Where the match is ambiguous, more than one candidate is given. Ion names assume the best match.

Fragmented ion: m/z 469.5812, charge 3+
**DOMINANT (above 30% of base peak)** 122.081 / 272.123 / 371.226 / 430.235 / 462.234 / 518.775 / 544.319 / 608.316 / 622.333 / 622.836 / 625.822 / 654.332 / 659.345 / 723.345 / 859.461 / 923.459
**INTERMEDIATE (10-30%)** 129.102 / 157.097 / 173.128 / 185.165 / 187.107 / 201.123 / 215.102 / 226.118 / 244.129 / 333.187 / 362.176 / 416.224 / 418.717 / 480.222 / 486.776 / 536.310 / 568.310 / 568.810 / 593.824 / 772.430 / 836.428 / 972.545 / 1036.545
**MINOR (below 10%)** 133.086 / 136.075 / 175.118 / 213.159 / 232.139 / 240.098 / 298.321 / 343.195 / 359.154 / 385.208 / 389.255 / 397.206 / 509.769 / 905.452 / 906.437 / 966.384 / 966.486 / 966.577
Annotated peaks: y1+ (175.118), y2+ (232.139), y3+ (333.187), y4+ (480.222), y5+ (608.316), y6+ (723.345), y6++ (362.176), y7+ (836.428), y7++ (418.717), y8+ (923.459), y8++ (462.234), y9+ (1036.545), y9++ (518.775), y10++ (568.310), y11++ (625.822), y12++ (654.332), b2+ (157.097), b3+ (272.123), y4-CH4SO+ (416.224), y5-CH4SO+ (544.319), y6-CH4SO+ (659.345), y7-CH4SO+ (772.430), y8-CH4SO+ (859.461), y8-H2O+ (905.452), y8-NH3+ (906.437), y8-CH4SO++ (430.235), y9-CH4SO+ (972.545), y9-CH4SO++ (486.776), y9-H2O++ (509.769), y10-CH4SO++ (536.310), y11-CH4SO++ (593.824), y12-CH4SO++ (622.333), a2+ (129.102), a3+ (244.129), int. IS-CO (173.128), int. VI-CO (185.165), int. DV-CO (187.107), int. IS (201.123), int. VI (213.159), int. DV (215.102), int. GDVI (385.208), y10++ 13C (568.810), y12-CH4SO++ 13C (622.836)
Best match: VGDVISIDKM(+15.99)TGR
Conf.: 99%
Could also be: none close
Mods: oxidation on M10; Formula: C58H103N17O21S; Protein's organism: Spironucleus salmonicida; Order not shown by the fragments: none

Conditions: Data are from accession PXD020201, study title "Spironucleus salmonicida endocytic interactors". The sample derives from Spironucleus salmonicida. Experimental condition: extract: native anti-HA co-immunoprecipitation eluate. The digesting enzyme was trypsin. These spectra were measured on Orbitrap Fusion Lumos.